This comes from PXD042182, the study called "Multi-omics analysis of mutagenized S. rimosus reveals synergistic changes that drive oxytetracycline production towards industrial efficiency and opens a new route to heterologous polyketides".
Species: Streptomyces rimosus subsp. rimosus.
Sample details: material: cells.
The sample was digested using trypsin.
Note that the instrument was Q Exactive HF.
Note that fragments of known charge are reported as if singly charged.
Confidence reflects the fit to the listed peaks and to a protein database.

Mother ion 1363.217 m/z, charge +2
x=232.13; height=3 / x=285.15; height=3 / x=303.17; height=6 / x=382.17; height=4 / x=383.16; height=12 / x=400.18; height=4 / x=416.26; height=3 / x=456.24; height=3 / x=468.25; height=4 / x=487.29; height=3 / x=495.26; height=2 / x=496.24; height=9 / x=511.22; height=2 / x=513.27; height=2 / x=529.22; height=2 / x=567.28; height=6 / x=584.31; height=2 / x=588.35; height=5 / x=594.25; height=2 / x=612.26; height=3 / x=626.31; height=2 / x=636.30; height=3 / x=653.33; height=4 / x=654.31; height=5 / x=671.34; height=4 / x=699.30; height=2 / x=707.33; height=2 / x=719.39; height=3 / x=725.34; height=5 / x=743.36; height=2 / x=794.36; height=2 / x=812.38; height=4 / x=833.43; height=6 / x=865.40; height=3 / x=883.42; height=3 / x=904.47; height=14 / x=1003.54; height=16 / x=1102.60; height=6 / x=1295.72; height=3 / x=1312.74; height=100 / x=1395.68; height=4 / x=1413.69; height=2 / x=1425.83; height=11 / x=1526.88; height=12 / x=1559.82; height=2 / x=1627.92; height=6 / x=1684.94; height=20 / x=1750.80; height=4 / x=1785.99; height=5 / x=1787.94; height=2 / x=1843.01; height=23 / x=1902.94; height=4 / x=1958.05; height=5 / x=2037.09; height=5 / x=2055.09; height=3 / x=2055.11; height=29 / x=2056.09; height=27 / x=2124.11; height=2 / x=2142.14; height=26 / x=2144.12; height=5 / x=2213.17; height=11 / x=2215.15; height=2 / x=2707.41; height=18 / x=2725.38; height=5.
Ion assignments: 416.26 y(4), 588.35 y(6) +TA, 719.39 y(7) +M, 833.43 y(8) +N, 904.47 y(9) +A, 1003.54 y(10) +V, 1102.60 y(11) +V, 1312.74 y(13) +PL, 1425.83 y(14) +I, 1526.88 y(15) +T, 1627.92 y(16) +T, 1684.94 y(17) +G, 1785.99 y(18) +T, 1843.01 y(19) +G, 1958.05 y(20) +D, 2055.09 y(21) +P, 2142.14 y(22) +S, 2213.17 y(23) +A, 400.18 b(4), 513.27 b(5) +L, 584.31 b(6) +A, 671.34 b(7) +S, 883.42 b(9) +PD, 1413.69 b(15), 1295.72 y(13)-NH3, 2037.09 y(21)-H2O, 2124.11 y(22)-H2O, 382.17 b(4)-H2O, 383.16 b(4)-NH3, 495.26 b(5)-H2O, 496.24 b(5)-NH3, 567.28 b(6)-NH3, 653.33 b(7)-H2O, 654.31 b(7)-NH3, 865.40 b(9)-H2O, 1395.68 b(15)-H2O, 529.22 PDGTGT internal
Candidate peptides:
#1 QGVDLASPDGTGTTIPLVVANMTAIAGR (prob. 99%)
Elemental formula: C116H197N33O40S | Matched intensity: 70% | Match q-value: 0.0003 | Species: Streptomyces rimosus